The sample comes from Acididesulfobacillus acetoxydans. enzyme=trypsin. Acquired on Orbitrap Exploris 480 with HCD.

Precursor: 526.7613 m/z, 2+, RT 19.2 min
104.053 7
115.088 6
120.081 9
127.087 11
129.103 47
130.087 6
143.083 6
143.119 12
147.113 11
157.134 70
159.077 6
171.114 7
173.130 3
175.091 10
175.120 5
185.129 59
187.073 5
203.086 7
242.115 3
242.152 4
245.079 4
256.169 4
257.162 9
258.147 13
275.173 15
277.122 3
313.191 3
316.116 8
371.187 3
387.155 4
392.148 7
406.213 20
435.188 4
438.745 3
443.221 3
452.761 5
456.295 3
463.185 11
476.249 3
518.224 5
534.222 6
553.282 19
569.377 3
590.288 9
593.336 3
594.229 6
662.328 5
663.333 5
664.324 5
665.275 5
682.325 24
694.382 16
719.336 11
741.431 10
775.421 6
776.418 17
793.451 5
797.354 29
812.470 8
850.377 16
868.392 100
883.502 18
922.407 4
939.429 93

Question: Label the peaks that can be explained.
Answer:
* 104.053 = Imm-M
* 115.088 = internal-AA-CO
* 120.081 = Imm-F
* 129.103 = y1-H2O
* 130.087 = y1-NH3
* 143.083 = internal-AA
* 147.113 = y1
* 157.134 = a2
* 159.077 = internal-AD-CO
* 185.129 = b2
* 187.073 = internal-AD
* 245.079 = internal-DE
* 256.169 = b3
* 257.162 = y2-H2O
* 258.147 = y2-NH3
* 275.173 = y2
* 277.122 = internal-EF
* 316.116 = internal-ADE
* 387.155 = internal-AADE
* 392.148 = internal-DEF
* 406.213 = y3
* 463.185 = internal-ADEF
* 553.282 = y4
* 682.325 = y5
* 797.354 = y6
* 850.377 = y7-H2O
* 868.392 = y7
* 922.407 = y8-NH3
* 939.429 = y8

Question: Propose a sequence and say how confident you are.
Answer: IAADEFMQK
Conf.: 0.99
Likely co-fragmented peptide: AVAAGDILAPR/2 at m/z 527.31, with b2 171.114, y1 175.120, b3 242.152, b4 313.191, y4 456.295, y5 569.377, y7 741.431, y8 812.470, y9 883.502